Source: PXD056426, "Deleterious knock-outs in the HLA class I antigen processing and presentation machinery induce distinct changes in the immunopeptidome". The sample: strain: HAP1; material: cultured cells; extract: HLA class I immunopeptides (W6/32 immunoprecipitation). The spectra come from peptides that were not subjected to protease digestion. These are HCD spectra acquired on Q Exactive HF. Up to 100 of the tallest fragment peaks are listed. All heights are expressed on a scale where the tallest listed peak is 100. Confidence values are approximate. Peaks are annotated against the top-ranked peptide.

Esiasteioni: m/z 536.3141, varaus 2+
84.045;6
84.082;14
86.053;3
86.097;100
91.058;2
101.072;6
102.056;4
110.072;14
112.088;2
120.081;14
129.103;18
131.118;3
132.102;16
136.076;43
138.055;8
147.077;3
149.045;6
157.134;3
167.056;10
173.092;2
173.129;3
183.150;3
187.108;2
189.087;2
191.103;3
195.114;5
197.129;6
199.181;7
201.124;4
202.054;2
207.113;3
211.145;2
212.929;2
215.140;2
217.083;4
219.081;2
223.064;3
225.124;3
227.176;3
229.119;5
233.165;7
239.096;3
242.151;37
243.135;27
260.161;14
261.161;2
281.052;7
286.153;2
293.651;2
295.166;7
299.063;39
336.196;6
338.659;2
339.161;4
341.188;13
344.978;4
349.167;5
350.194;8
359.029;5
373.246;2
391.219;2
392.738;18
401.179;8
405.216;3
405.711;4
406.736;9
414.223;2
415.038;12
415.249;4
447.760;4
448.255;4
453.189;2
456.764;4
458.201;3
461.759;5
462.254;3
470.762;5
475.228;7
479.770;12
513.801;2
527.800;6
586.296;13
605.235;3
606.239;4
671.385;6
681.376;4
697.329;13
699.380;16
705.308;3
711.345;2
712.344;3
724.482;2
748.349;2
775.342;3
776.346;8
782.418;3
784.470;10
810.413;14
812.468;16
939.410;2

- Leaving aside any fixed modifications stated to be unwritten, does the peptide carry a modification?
  No, there is none to report.

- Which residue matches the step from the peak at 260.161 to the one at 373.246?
  Subtraction gives 113.085, which matches the residue mass of leucine or isoleucine (L/I) (113.084).

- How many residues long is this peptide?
  It contains 9 residues.

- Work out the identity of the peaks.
  immonium E-H2O: 84.045
immonium K-NH3: 84.082
immonium L/I: 86.097
immonium Q: 101.072
immonium E: 102.056
immonium R-NH3: 112.088
y1+: 132.102
y2-H2O+: 242.151
y2-NH3+: 243.135
y2+: 260.161
b2+: 286.153
b5++: 293.651
b6-H2O++: 341.188
b6++: 350.194
y3+: 373.246
b3+: 401.179
b7++: 406.736
b4+: 458.201
b8-H2O++: 461.759
b8-NH3++: 462.254
b8++: 470.762
parent-NH3++: 527.800
b5+: 586.296
a6+: 671.385
b6-H2O+: 681.376
b6+: 699.380
a7+: 784.470
b7+: 812.468

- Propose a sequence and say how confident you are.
  REDGKIIQL - 99%

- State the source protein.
  Transient receptor potential cation channel subfamily M member 3 (TRPM3, Q9HCF6), residues 1096 to 1104.

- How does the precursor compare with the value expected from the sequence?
  The calculated value is m/z 536.3115, and the resulting error is +4.9 ppm.